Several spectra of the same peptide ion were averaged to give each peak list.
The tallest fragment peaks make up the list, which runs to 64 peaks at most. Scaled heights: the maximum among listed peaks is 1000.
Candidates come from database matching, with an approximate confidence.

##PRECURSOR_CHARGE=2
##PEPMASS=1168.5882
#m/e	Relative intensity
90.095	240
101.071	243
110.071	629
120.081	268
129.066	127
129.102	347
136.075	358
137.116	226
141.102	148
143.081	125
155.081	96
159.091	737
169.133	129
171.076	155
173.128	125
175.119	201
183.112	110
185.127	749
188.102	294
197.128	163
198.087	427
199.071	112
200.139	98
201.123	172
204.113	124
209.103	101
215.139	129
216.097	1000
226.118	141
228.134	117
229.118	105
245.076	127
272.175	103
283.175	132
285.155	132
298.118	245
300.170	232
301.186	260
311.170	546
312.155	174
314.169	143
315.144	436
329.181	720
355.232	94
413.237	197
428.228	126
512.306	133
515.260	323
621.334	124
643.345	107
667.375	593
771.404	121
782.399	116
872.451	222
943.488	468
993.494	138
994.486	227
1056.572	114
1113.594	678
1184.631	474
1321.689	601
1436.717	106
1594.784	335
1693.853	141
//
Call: NTLWQVGTDHAGIATQMVVER(+10.01), 99%
Share of listed intensity explained: 71%; Source protein: Valine--tRNA ligase (valS, P07118)
Fragment assignments: 216.097 -> b2; 185.127 -> y1; 159.091 -> imm W; 329.181 -> b3; 1113.594 -> y10; 110.071 -> imm H; 1321.689 -> y12; 311.170 -> b3-H2O; 1184.631 -> y11; 943.488 -> y8; 315.144 -> internal WQ; 198.087 -> b2-H2O; 1594.784 -> y15; 515.260 -> b4; 188.102 -> a2; 301.186 -> a3; 101.071 -> imm Q; 300.170 -> internal LW; 872.451 -> y7; 413.237 -> y3; 312.155 -> b3-NH3; 201.123 -> internal VE-CO; 197.128 -> internal TL-H2O; 314.169 -> y2; 512.306 -> y4; 285.155 -> internal QVG; 215.139 -> internal TL; 129.066 -> internal AG; 428.228 -> internal LWQ; 771.404 -> y6; 228.134 -> internal QV; 1056.572 -> y9; 199.071 -> b2-NH3; 1436.717 -> y13; 229.118 -> internal VE; 272.175 -> internal LW-CO; 209.103 -> internal HA; 200.139 -> internal QV-CO

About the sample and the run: Sample origin: Escherichia coli. Fragmentation technique: HCD.